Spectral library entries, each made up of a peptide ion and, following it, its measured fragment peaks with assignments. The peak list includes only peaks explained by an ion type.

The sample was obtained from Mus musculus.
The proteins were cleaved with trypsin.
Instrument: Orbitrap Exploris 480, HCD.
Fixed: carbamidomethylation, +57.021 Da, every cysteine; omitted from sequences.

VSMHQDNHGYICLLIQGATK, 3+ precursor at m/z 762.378
110.071	46	H immonium
129.102	23	y1-18
147.113	20	y1
248.161	26	y2
376.220	31	y4
475.202	18	b8^2
503.712	80	b9^2
504.279	21	y5
585.247	100	b10^2
617.362	44	y6
641.786	41	b11^2
656.663	25	y17^3
700.345	17	y18^3
721.802	44	b12^2
729.351	25	y19^3
730.454	49	y7
756.702	24	prec-17^3
778.344	33	b13^2
834.888	29	b14^2
843.535	40	y8
915.966	17	y16^2
984.493	28	y17^2
1003.564	83	y9
1116.645	40	y10
1336.736	22	y12
ID confidence: high